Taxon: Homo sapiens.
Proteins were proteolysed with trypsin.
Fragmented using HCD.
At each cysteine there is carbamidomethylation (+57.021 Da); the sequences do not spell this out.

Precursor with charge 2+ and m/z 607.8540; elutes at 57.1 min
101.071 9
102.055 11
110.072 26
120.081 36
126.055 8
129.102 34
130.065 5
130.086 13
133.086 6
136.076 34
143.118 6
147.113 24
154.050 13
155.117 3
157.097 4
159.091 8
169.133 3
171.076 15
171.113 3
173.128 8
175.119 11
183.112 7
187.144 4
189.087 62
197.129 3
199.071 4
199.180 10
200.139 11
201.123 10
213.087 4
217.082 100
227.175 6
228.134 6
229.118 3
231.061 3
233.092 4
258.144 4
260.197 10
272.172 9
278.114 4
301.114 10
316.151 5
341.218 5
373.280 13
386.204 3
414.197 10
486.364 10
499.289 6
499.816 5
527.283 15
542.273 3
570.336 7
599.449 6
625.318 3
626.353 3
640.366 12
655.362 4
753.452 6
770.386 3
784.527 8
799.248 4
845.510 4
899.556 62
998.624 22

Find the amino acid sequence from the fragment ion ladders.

Converting the precursor at m/z 607.8540 (2+) to neutral mass gives 1213.693 Da.

From the C-terminus, the y series, with water plus one proton (19.018) as its origin:
y1 147.113: +128.095 = K
y2 260.197: +113.084 = L/I
y3 373.280: +113.083 = L/I
y4 486.364: +113.084 = L/I
y5 599.449: +113.085 = L/I
y7 784.527: +185.078 = maybe A + N, or G + Q; order not shown
y8 899.556: +115.029 = maybe D
y9 998.624: +99.068 = V
Mass difference, last y ion to MH+: 216.08 = maybe D + T, or E + S; order not shown

Here is the b series, read from the N-terminus and starting from a proton (1.007):
b2 217.082: +216.075 = maybe D + T, or E + S; order not shown
b3 316.151: +99.069 = V

That gives <gap 216.075>V<gap 115.029><gap 185.078>LLLLK; these steps do not settle the rest. Each L may be isoleucine.

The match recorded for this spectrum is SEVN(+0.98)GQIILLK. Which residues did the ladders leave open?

- SE: calculated 216.075, observed 216.075
- N(+0.98): calculated 115.027, observed 115.029
- GQ: calculated 185.080, observed 185.078
Its calculated mass is 1213.692 Da, and the precursor gives 1213.693.

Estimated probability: 99%
Peak annotations: y1 = 147.113, y2 = 260.197, y3 = 373.280, y4 = 486.364, y5 = 599.449, y7 = 784.527, y8 = 899.556, y9 = 998.624, y9^2 = 499.816, b2 = 217.082, b3 = 316.151, y1-H2O = 129.102, y1-NH3 = 130.086, b2-H2O = 199.071, a2 = 189.087, internal II-CO = 199.180, internal EV-CO = 201.123, internal II = 227.175, internal EV = 229.118, internal N(+0.98)GQ = 301.114, internal N(+0.98)GQI = 414.197, Q immonium = 101.071, E immonium = 102.055